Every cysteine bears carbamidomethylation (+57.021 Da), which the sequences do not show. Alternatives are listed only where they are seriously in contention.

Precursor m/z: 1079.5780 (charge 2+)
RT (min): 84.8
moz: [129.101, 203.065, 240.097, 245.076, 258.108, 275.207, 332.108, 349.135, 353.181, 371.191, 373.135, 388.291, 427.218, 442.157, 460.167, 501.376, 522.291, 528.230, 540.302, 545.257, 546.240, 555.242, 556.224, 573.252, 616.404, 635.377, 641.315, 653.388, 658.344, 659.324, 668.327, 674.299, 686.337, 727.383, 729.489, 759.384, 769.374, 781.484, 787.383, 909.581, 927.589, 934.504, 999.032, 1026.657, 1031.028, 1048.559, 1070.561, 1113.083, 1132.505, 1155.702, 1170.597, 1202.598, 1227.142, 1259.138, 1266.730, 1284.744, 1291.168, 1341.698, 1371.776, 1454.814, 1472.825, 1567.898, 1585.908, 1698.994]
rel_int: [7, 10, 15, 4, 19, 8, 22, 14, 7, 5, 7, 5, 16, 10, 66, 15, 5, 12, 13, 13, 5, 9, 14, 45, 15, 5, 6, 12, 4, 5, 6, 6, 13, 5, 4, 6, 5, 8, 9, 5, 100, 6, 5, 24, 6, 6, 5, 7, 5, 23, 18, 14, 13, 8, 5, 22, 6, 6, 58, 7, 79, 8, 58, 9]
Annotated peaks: {"129.10": "y1-H2O", "203.07": "b2", "240.10": "internal EQ-H2O", "245.08": "internal DE", "258.11": "internal EQ", "275.21": "y2", "332.11": "b3", "353.18": "internal EQI-H2O", "371.19": "internal EQI", "373.14": "internal DEQ", "388.29": "y3", "427.22": "internal EVPT", "442.16": "b4-H2O", "460.17": "b4", "501.38": "y4", "540.30": "internal PTIDL", "545.26": "a5", "555.24": "b5-H2O", "556.22": "b5-NH3", "573.25": "b5", "616.40": "y5", "653.39": "internal PTIDLL", "658.34": "a6", "668.33": "b6-H2O", "686.34": "b6", "729.49": "y6", "759.38": "a7", "769.37": "b7-H2O", "787.38": "b7", "909.58": "y8-H2O", "927.59": "y8", "1026.66": "y9", "1132.51": "b10", "1155.70": "y10", "1266.73": "y11-H2O", "1284.74": "y11", "1371.78": "y12", "1454.81": "y13-H2O", "1472.83": "y13", "1567.90": "y14-H2O", "1585.91": "y14", "1698.99": "y15"}
Peptide: SDEQILTSEEVPTIDLLKK - 0.99
Chemical formula: C94H160N22O35
Explained intensity: 82%
Bond coverage: 15 of 18
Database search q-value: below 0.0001
Protein match: Amine oxidase domain-containing protein (KIW84_015059, A0A9D5BPR0)
Position in protein: 173-191
Organism: Pisum sativum
Measured neutral mass: 2157.141 Da
Residues whose order the peaks leave open: S1-D2, P12-T13

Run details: The sample was obtained from Lathyrus oleraceus. Sample details: material: chloroplast membrane fraction; extract: sucrose gradient membrane fraction, in-gel tryptic digest. Enzymatic digestion was performed using trypsin. Tandem mass spectra were obtained on Orbitrap Eclipse.